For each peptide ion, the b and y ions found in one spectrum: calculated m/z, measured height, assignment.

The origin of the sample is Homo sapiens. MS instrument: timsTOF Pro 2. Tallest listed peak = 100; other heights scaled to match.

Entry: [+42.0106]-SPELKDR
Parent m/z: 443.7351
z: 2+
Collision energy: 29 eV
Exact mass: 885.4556
ProductMz INTENSITY annotation
   227.10     29.59        b2
   290.15     29.17        y2
   356.15     20.08        b3
   418.24     31.49        y3
   469.23     35.52        b4
   531.32     48.19        y4
   660.37    100.00        y5
   712.35     25.78        b6

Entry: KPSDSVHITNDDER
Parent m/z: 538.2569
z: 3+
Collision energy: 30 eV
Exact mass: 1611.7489
ProductMz INTENSITY annotation
   304.16     48.56        y2
   534.22     47.73        y4
   593.28     62.65     y10^2
   614.31     49.80        b6
   648.26     37.35        y5
   694.31    100.00     y12^2
   742.83     77.20     y13^2
   749.31     50.63        y6
   751.37     39.84        b7
   862.39     44.82        y7
   999.45     47.73        y8

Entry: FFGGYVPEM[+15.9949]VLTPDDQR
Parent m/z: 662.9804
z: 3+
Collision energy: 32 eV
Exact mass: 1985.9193
ProductMz INTENSITY annotation
   303.18     87.45        y2
   366.17    100.00      y6^2
   418.20     51.27        y3
   630.28     68.36        y5
   658.81     91.46     y11^2
   671.32     83.40        b6
   731.33     55.76        y6
   818.39     22.11     y14^2
   844.42     41.21        y7
   897.41     44.73        b8
   943.48     58.30        y8
  1143.52     40.70       b10

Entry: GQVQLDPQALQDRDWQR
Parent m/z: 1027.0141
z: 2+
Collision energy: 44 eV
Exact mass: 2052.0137
ProductMz INTENSITY annotation
   489.26    100.00        y3
   604.28     60.01        y4
   641.33     95.36        b6
   760.38     66.94        y5
   875.41     96.14        y6

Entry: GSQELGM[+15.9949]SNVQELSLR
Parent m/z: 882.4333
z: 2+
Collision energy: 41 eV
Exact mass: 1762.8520
ProductMz INTENSITY annotation
   273.12     90.67        b3
   375.24     88.48        y3
   402.16    100.00        b4
   488.32     59.91        y4
   515.25     76.90        b5
   572.27     62.65        b6
   617.36     84.08        y5
   719.30     97.27        b7
   745.42     57.13        y6
   844.49     66.50        y7
  1019.45     58.25       b10
  1045.56     55.52        y9
  1249.62     43.41       y11
  1276.55     42.85       b12
  1589.75     65.92       b15

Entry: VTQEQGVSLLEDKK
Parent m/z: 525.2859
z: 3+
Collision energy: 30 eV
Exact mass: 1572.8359
ProductMz INTENSITY annotation
   275.21     43.82        y2
   329.18     51.17        b3
   390.23     35.89        y3
   416.74     51.76      y7^2
   458.22     51.46        b4
   519.28    100.00        y4
   558.82     58.54     y10^2
   586.28     35.89        b5
   623.34     39.11     y11^2
   632.36     88.23        y5
   643.30     38.53        b6
   687.37     37.06     y12^2
   714.37     39.11     b13^2
   737.89     95.90     y13^2
   745.45     89.70        y6
   832.48     58.84        y7
   931.55     25.00        y8
   942.49     16.76        b9
   988.57     23.83        y9
  1116.63     18.24       y10
  1245.67     43.53       y11

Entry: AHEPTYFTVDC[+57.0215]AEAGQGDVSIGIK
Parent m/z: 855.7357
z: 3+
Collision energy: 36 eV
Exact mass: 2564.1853
ProductMz INTENSITY annotation
   317.22     26.27        y3
   430.30     67.43        y4
   458.76     31.76      y9^2
   517.33     95.70        y5
   522.79     49.80     y11^2
   523.75     45.48      b9^2
   536.25     78.81        b5
   581.26     68.21     b10^2
   587.31     90.97     y12^2
   616.40     36.08        y6
   622.83     69.82     y13^2
   661.28     63.92     b11^2
   696.80     48.63     b12^2
   699.31     75.29        b6
   702.84     90.58     y14^2
   731.43     61.96        y7
   761.32     86.28     b13^2
   788.45     57.67        y8
   796.84    100.00     b14^2
   846.38     35.69        b7
   860.41     47.07     y17^2
   916.51     47.85        y9
   917.89     69.82     b17^2
   947.43     47.07        b8
   973.53     56.88       y10
  1024.94     53.32     b19^2
  1044.57     41.19       y11
  1046.49     61.57        b9
  1068.45     54.10     b20^2
  1173.61     67.82       y12

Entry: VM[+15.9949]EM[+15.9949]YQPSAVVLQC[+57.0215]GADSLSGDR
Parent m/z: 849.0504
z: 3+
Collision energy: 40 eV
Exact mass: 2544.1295
ProductMz INTENSITY annotation
   434.20     52.88        y4
   519.22     58.98     y10^2
   523.19     10.73        b4
   634.32     39.84        y6
   749.34     34.86        y7
   814.31    100.00        b6
   820.38     15.71        y8
   877.40     22.22        y9
  1037.43     54.00       y10
  1069.43     37.55        b9
  1165.49     11.11       y11
  1278.57     17.24       y12

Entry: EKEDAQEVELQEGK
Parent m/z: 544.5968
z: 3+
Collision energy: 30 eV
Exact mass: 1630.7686
ProductMz INTENSITY annotation
   204.13     58.59        y2
   333.18     65.72        y3
   401.72     82.86      y7^2
   415.68     58.59      b7^2
   461.24     81.88        y4
   502.21     34.77        b4
   529.74     66.65      b9^2
   530.27     26.66      y9^2
   573.25     75.73        b5
   574.32     22.85        y5
   701.31     65.72        b6
   703.36    100.00        y6
   743.34     97.61     b13^2
   802.43     27.61        y7
   830.35     79.54        b7
   929.42     48.56        b8
   931.47     64.75        y8

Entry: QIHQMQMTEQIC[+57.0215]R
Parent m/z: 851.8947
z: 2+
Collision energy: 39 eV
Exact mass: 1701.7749
ProductMz INTENSITY annotation
   379.21     54.25        b3
   448.23     65.43        y3
   507.27    100.00        b4
   576.29     69.68        y4
   638.31     44.68        b5
   705.33     39.89        y5
   766.37     63.28        b6
   806.38     69.68        y6
   897.41      5.32        b7
   937.42     97.85        y7
   998.45     61.18        b8
  1065.48     90.97        y8
  1196.52     40.43        y9
  1324.58     71.29       y10

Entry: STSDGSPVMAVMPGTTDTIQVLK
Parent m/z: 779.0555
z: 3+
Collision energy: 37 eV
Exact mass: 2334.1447
ProductMz INTENSITY annotation
   586.83    100.00     y11^2
   701.46     28.08        y6
  1032.47     32.08       b11
  1075.60     29.81       y10
  1172.65     21.20       y11

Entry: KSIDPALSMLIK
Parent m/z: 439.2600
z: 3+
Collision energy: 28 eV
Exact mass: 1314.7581
ProductMz INTENSITY annotation
   260.20     72.75        y2
   444.25     77.73        b4
   504.32     45.56        y4
   541.30     47.02        b5
   591.35     56.45        y5
   594.34     29.71     y11^2
   612.34    100.00        b6
   704.44     32.67        y6